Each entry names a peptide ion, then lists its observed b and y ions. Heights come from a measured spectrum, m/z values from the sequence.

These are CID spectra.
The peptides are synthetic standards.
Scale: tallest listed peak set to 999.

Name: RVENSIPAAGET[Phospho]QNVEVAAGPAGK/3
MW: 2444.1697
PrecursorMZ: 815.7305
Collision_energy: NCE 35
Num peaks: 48
256.177 10 b2
275.171 10 y3
286.164 10 y7 2+
372.224 100 y4
385.219 20 b3
398.719 10 b7 2+
429.246 290 y5
449.753 10 y10 2+
469.756 30 b9 2+
498.267 20 b10 2+
499.262 60 b4
500.283 230 y6
562.788 30 b11 2+
570.804 30 y12 2+
571.320 400 y7
586.294 40 b5
653.295 40 b12 2+
661.311 10 y13 2+
670.388 170 y8
699.378 789 b6
717.325 100 b13 2+
725.832 70 y14 2+
754.343 110 y15 2+
774.346 180 b14 2+
789.862 130 y16 2+
796.431 40 b7
799.431 400 y9
825.380 20 y17 2+
867.468 80 b8
873.907 999 y18 2+
888.402 180 b16 2+
898.499 130 y10
930.449 90 y19 2+
938.505 260 b9
973.965 200 y20 2+
995.527 40 b10
1008.973 170 b19 2+
1012.542 130 y11
1030.986 20 y21 2+
1037.484 80 b20 2+
1086.010 20 b21 2+
1095.507 10 y22 2+
1121.529 70 b22 2+
1124.569 50 b11
1140.601 30 y12
1150.039 40 b23 2+
1321.615 10 y13
1507.679 20 y15

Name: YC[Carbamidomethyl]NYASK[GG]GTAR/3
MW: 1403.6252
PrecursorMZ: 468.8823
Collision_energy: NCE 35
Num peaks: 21
175.119 30 y1
246.156 50 y2
324.101 450 b2
347.204 120 y3
367.201 599 y6 2+
402.720 210 y7 2+
404.225 999 y4
438.144 120 b3
484.251 100 y8 2+
501.211 70 b7 2+
529.722 30 b8 2+
541.273 500 y9 2+
580.245 20 b9 2+
601.208 260 b4
615.764 20 b10 2+
621.288 330 y10 2+
646.363 200 y5
672.245 200 b5
733.395 120 y6
759.277 50 b6
804.432 60 y7

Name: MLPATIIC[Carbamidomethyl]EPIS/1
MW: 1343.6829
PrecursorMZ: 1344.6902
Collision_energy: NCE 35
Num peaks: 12
514.269 10 b5
605.260 30 y5
627.353 90 b6
718.344 80 y6
740.438 140 b7
831.428 30 y7
900.468 130 b8
932.476 30 y8
1029.511 999 b9
1100.566 500 y10
1126.563 80 b10
1239.648 519 b11

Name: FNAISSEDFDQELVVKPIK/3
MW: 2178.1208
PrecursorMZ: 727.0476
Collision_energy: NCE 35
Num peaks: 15
262.119 80 b2
333.156 90 b3
446.240 40 b4
485.345 10 y4
658.385 10 y11 2+
683.481 20 y6
715.898 80 y12 2+
780.419 50 y13 2+
823.935 170 y14 2+
867.451 999 y15 2+
923.993 420 y16 2+
925.608 40 y8
959.512 599 y17 2+
960.473 160 b17 2+
1016.534 60 y18 2+

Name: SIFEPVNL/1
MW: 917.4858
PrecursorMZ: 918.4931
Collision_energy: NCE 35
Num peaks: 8
345.213 20 y3
442.266 999 y4
477.234 60 b4
571.309 140 y5
574.287 20 b5
673.356 220 b6
718.377 280 y6
787.398 290 b7

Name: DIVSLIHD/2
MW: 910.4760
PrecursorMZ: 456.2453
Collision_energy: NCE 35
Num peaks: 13
229.118 410 b2
271.104 50 y2
328.187 160 b3
342.190 60 y6 2+
384.188 140 y3
389.727 30 b7 2+
415.219 40 b4
497.272 70 y4
528.303 50 b5
584.304 490 y5
641.387 40 b6
683.372 999 y6
778.446 30 b7

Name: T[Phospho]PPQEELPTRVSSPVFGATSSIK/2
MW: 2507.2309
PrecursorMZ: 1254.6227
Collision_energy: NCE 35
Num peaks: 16
535.309 20 y5
663.367 20 y7
810.436 20 y8
938.512 30 y18 2+
1003.034 10 y19 2+
1006.557 30 y10
1067.063 60 y20 2+
1093.589 30 y11
1115.589 170 y21 2+
1125.028 10 b21 2+
1164.116 999 y22 2+
1180.621 20 y12
1502.689 10 b13
1633.891 20 y16
1746.975 20 y17
1876.017 10 y18

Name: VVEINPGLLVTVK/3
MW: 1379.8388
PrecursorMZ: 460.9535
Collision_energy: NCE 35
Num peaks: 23
147.113 219 y1
199.144 463 b2
246.181 73 y2
280.194 97 y5 2+
328.187 244 b3
336.736 73 y6 2+
347.229 146 y3
365.247 73 y7 2+
413.773 414 y8 2+
441.271 170 b4
446.297 999 y4
470.795 49 y9 2+
527.337 195 y10 2+
555.314 219 b5
559.381 609 y5
591.858 609 y11 2+
641.392 146 y12 2+
652.366 122 b6
672.465 244 y6
709.388 731 b7
729.487 49 y7
822.472 511 b8
826.540 73 y8

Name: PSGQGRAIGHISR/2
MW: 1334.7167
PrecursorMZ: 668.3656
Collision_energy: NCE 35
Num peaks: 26
242.114 70 b3
262.151 116 y2
341.703 46 y6 2+
370.172 70 b4
375.235 209 y3
377.222 23 y7 2+
412.722 46 b9 2+
455.272 23 y8 2+
481.252 837 b10 2+
483.783 116 y9 2+
512.294 279 y4
537.794 604 b11 2+
547.812 116 y10 2+
569.315 883 y5
576.323 395 y11 2+
581.310 349 b12 2+
583.295 511 b6
619.839 837 y12 2+
654.332 325 b7
682.399 372 y6
753.437 999 y7
767.416 441 b8
824.437 302 b9
961.496 372 b10
1074.580 279 b11
1161.612 418 b12

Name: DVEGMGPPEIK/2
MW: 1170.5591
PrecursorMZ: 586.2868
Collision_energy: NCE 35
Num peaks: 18
215.103 110 b2
260.197 50 y2
344.145 100 b3
386.207 20 y7 2+
389.239 30 y3
401.167 90 b4
414.718 40 y8 2+
479.239 200 y9 2+
486.292 110 y4
528.773 20 y10 2+
532.207 410 b5
640.366 999 y6
771.407 110 y7
783.334 10 b8
828.428 430 y8
912.377 70 b9
957.471 230 y9
1025.461 110 b10